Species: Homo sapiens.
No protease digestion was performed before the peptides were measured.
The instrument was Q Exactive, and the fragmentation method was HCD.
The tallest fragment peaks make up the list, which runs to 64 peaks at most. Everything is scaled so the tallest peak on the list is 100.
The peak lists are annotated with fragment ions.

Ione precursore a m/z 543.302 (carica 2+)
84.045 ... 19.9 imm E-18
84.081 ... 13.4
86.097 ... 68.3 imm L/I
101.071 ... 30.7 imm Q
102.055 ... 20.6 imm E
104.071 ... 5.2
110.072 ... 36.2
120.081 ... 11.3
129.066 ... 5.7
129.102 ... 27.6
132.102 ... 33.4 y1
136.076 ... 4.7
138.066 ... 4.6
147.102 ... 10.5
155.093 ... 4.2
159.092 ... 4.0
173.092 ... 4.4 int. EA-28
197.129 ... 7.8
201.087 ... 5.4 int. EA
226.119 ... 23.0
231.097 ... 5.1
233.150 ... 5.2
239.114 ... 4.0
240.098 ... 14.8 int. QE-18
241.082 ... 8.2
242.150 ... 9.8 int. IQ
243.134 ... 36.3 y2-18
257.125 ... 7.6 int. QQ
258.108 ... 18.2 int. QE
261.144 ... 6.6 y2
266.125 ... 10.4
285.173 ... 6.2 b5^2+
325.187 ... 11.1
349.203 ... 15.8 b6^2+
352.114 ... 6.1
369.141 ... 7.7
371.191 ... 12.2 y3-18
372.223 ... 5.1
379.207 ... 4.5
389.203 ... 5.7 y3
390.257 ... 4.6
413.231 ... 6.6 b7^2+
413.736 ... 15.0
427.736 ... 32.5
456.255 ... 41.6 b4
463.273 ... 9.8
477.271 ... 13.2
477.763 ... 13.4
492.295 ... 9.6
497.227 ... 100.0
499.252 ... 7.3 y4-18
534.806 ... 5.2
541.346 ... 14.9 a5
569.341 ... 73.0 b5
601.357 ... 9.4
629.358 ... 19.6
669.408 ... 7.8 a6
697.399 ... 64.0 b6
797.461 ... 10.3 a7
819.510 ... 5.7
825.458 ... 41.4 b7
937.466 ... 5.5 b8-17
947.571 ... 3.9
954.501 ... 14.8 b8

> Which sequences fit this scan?
REAVIQQEL
Probability: 99%
Other candidates: none

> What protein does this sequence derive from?
Phosphorylase b kinase regulatory subunit beta (PHKB, Q93100), residues 845 to 853.

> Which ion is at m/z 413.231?
The signal at m/z 413.231 is annotated b7^2+: the first 7 residues (REAVIQQ), charge 2+.